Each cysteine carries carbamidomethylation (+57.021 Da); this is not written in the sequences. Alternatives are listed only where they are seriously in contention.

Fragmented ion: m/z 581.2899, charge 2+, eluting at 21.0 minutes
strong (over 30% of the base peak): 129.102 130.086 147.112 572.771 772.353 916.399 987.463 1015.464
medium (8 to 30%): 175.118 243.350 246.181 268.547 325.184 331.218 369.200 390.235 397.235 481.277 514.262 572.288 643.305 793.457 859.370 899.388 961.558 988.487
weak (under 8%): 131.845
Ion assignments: {"147.112": "y1", "246.181": "y2", "390.235": "y4", "514.262": "b4", "643.305": "b5", "772.353": "b6", "859.370": "b7", "916.399": "b8", "1015.464": "b9", "129.102": "y1-H2O", "130.086": "y1-NH3", "987.463": "y9-H2O", "572.288": "prec-H2O^2+", "572.771": "prec-NH3^2+"}
Plausible peptides:
* REVEEESGVK (firm)
Modifications: none
Theoretical neutral mass: 1160.5673 Da
Share of listed intensity explained: 76%
Cleavages seen: 6 of 9
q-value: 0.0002
Stretches of unproven order: R1-E4

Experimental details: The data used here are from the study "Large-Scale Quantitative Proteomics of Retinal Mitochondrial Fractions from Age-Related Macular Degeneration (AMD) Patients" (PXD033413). The sample material stems from Homo sapiens. The peptides come from proteins digested with trypsin. Recorded on Orbitrap Fusion Lumos.